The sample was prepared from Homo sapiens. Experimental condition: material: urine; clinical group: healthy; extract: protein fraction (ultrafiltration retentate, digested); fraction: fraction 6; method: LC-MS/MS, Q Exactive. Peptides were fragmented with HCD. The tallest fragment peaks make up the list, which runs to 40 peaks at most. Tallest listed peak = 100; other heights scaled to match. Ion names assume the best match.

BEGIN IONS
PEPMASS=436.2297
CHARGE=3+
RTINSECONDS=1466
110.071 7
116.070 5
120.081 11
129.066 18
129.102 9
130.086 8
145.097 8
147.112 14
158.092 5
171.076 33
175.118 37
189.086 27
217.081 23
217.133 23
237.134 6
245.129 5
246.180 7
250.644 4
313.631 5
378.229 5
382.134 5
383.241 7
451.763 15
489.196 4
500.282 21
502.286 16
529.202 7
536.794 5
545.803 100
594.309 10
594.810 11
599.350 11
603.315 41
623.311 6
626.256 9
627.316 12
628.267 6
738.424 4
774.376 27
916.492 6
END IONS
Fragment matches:
175.118,y1
500.282,y4
250.644,y4^2
599.350,y5
378.229,y6^2
451.763,y7^2
502.286,y8^2
545.803,y9^2
603.315,y10^2
217.081,b2
158.092,y1-NH3
738.424,y6-NH3
536.794,y9-H2O^2
594.309,y10-H2O^2
189.086,a2
120.081,Imm-F
594.810,y10-H2O^2 13C
Likeliest peptide: TDSTFRVPVER
Reliability: 0.99
PTMs: none
Calculated monoisotopic mass: 1305.6677 Da
Mass error: -0.3 ppm